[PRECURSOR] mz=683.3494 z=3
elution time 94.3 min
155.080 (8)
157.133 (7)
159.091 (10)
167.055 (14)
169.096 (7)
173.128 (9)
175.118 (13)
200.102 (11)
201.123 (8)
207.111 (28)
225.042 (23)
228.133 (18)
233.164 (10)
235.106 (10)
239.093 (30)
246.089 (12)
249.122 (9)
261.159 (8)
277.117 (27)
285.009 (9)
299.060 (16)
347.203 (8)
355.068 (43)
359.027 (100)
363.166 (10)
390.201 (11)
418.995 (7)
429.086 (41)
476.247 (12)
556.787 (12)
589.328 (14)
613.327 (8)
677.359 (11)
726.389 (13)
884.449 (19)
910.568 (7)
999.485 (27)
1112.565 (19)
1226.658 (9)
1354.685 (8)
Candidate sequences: {"YAQALFELLDSAHIEATR": 0.99}
PTMs: none
Chemical formula: C92H142N24O29
Theoretical neutral mass: 2047.0375 Da
Mass error: -5.4 ppm
Share of listed intensity explained: 34%
Bonds covered: 12 of 17
Species: Nitrospira moscoviensis
Measured neutral mass: 2047.026 Da
Order taken from the database: Y1-A2, A4-F6, S11-A12, A16-T17
Fragment assignments:
| m/z | ion |
|---|---|
| 175.118 | y1 |
| 207.111 | a2 |
| 235.106 | b2 |
| 347.203 | y3 |
| 363.166 | b3 |
| 390.201 | internal LFE |
| 476.247 | y4 |
| 556.787 | y10^2 |
| 589.328 | y5 |
| 613.327 | y11^2 |
| 677.359 | precursor-H2O^3 |
| 726.389 | y6 |
| 884.449 | y8 |
| 999.485 | y9 |
| 1112.565 | y10 |
| 1354.685 | y12 |

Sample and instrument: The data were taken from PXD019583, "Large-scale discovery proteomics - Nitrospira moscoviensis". Taxon: Nitrospira moscoviensis. Conditions of this sample: run type: fraction series; strain: M-1; genome: NZ_CP011801.1; material: cells; medium: NOB mineral salts medium with nitrite; setting: membrane bioreactor, steady state; extract: soluble protein fraction, high pH reversed-phase fractionated; fraction: high pH fraction 8. The protein sample was treated with trypsin for digestion. Source instrument: Q Exactive.